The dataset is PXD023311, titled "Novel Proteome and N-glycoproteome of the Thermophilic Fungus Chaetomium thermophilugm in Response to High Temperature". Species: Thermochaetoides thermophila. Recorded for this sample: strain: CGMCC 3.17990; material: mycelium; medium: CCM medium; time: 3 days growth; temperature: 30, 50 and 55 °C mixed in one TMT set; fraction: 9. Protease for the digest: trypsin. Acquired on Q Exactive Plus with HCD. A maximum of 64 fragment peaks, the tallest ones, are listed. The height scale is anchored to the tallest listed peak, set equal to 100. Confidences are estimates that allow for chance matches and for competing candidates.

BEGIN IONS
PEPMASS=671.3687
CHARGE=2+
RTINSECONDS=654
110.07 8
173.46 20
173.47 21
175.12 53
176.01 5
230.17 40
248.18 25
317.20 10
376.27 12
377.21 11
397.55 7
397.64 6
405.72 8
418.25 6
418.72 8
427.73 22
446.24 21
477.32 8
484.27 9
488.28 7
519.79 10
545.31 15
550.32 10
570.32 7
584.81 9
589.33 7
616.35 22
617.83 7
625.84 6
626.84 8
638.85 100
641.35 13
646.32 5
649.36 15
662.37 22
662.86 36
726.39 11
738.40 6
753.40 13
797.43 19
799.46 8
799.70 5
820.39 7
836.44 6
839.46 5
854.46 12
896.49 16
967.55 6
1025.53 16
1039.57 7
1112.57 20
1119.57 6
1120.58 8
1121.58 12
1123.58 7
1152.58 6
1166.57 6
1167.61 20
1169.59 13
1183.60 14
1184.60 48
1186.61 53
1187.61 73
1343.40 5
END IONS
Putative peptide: (+229.16)-SEVAHTLAER - 0.99
Formula: C54[13C]4H97N16[15N]O19 | Intensity explained: 42% | Neutral mass: 1340.723 Da
Identified fragments: immonium H = 110.07, y1 = 175.12, tag ion = 230.17, b1 = 317.20, b5(2+) = 377.21, a2 = 418.25, b6-H2O(2+) = 418.72, b6(2+) = 427.73, b2 = 446.24, b7(2+) = 484.27, y4 = 488.28, b8(2+) = 519.79, b3 = 545.31, y5 = 589.33, b4 = 616.35, precursor-H2O(2+) = 662.37, precursor-NH3(2+) = 662.86, y6 = 726.39, b5 = 753.40, y7 = 797.43, b6-H2O = 836.44, b6 = 854.46, y8 = 896.49, b7 = 967.55, y9 = 1025.53, b9 = 1167.61